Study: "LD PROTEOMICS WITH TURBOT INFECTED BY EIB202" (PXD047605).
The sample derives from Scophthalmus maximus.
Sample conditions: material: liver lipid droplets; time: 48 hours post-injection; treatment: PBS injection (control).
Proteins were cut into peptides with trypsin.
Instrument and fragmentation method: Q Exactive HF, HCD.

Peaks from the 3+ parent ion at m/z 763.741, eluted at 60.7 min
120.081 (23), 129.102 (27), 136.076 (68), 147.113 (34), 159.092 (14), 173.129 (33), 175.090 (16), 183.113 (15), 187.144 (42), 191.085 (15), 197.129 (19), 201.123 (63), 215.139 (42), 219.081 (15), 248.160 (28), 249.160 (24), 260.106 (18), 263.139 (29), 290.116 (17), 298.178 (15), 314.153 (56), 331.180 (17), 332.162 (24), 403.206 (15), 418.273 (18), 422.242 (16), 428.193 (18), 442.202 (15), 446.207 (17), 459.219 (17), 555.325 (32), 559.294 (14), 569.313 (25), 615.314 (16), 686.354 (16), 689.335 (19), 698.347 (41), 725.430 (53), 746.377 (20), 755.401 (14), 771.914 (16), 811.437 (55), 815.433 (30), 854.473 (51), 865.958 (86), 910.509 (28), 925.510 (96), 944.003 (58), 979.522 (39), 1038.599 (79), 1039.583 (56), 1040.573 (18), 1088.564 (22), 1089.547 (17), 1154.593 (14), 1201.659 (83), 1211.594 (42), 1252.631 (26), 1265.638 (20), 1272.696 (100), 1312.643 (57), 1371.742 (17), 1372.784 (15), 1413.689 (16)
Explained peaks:
129.102	y1-H2O
136.076	imm(Y)
147.113	y1
173.129	a2
183.113	b2-H2O
191.085	int(SM-CO)
201.123	b2
219.081	int(SM)
248.160	y2
260.106	int(MAG)
290.116	int(SMA)
314.153	b3-H2O
332.162	b3
403.206	b4
555.325	y5
559.294	b6
725.430	y7
771.914	y15++
815.433	y16++
854.473	y8
865.958	y17++
925.510	y9
944.003	y19++
979.522	y20++
1038.599	y10
1088.564	y22++
1201.659	y11
1272.696	y12
Peptide candidates:
#1 ISMAGVTSGNVAYLAEGIHAVTK 90%
Chemical formula: C100H165N27O32S
Matched intensity: 58%
Cleavages seen: 16 of 22
Observed mass: 2288.201 Da
Apparently also in the isolation window: ITTGDEVIEFFQK (2+), giving b2 215.139, y3 422.242, y5 698.347, y6 811.437, y7 910.509, y10 1211.594, y11 1312.643, y12 1413.689